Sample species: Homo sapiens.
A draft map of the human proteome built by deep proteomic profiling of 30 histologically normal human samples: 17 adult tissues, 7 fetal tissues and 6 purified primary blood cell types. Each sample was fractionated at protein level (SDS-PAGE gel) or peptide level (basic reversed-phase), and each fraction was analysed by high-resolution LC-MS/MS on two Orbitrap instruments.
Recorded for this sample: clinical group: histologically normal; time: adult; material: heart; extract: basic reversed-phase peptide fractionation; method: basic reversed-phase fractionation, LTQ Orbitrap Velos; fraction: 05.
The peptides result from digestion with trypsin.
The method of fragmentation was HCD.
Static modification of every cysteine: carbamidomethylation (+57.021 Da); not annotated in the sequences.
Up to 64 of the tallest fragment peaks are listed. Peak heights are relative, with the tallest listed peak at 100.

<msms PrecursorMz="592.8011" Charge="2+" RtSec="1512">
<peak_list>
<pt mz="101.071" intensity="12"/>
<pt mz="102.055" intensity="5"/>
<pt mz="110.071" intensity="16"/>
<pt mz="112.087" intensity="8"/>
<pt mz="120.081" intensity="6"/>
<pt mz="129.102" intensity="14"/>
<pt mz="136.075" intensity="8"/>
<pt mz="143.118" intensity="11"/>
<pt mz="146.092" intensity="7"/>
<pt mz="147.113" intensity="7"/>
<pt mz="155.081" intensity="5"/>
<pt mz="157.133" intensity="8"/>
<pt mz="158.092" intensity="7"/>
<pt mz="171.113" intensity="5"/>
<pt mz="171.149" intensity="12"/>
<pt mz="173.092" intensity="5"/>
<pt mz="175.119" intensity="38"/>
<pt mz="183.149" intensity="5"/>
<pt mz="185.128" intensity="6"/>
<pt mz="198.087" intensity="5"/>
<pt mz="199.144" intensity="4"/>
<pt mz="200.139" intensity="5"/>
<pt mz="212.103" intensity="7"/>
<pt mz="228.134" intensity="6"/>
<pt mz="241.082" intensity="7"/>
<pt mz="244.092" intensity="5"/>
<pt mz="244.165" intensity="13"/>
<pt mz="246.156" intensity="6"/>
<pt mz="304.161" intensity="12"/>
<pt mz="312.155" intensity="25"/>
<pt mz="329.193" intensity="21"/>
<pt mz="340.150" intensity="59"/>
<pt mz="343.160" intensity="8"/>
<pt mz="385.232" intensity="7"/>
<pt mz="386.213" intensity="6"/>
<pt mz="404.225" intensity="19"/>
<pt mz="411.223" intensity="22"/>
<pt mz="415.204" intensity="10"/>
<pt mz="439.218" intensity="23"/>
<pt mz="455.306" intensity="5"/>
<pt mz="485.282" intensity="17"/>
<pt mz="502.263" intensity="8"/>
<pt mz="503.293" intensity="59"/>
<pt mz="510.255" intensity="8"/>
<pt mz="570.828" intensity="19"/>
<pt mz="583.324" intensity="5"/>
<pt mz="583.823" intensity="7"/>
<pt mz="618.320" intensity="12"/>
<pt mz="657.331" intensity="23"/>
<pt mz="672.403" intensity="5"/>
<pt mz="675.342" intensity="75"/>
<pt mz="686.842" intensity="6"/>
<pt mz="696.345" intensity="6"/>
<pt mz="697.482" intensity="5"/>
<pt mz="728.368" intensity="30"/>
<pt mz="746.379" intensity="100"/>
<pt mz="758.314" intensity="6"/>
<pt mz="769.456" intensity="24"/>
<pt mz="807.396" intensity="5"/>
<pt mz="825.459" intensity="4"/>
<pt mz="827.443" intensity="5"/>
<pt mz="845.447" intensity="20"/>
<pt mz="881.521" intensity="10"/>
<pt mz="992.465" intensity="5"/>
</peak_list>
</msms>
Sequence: [Gln->pyro-Glu]-QEVVAGDVGTAR
Confidence in the match: 0.99
Modified residues: cyclisation to pyroglutamate on the N-terminus | Elemental formula: C49H81N15O19 | Explained intensity: 73% | Bonds covered: 9 of 11 | Source protein: Xin actin-binding repeat-containing protein 1 (XIRP1, Q702N8) | Protein's organism: Homo sapiens | Order not fixed by the main ion series: Q1-E2, G9-T10
Fragment annotation:
y1 175.119
y2 246.156
y4 404.225
y5 503.293
y6 618.320
y7 675.342
y8 746.379
y9 845.447
b2 241.082
b3 340.150
b4 439.218
b5 510.255
y1-NH3 158.092
y3-H2O 329.193
y4-H2O 386.213
y5-H2O 485.282
y7-H2O 657.331
y8-H2O 728.368
y9-H2O 827.443
b11-H2O 992.465
a3 312.155
a4 411.223
int(VA-CO) 143.118
int(TA-H2O) 155.081
int(VA) 171.113
int(VV-CO) 171.149
int(TA) 173.092
int(VV) 199.144
int(VAG) 228.134
int(AGD) 244.092
int(VAGD) 343.160
immonium Q 101.071
immonium E 102.055
immonium R-NH3 112.087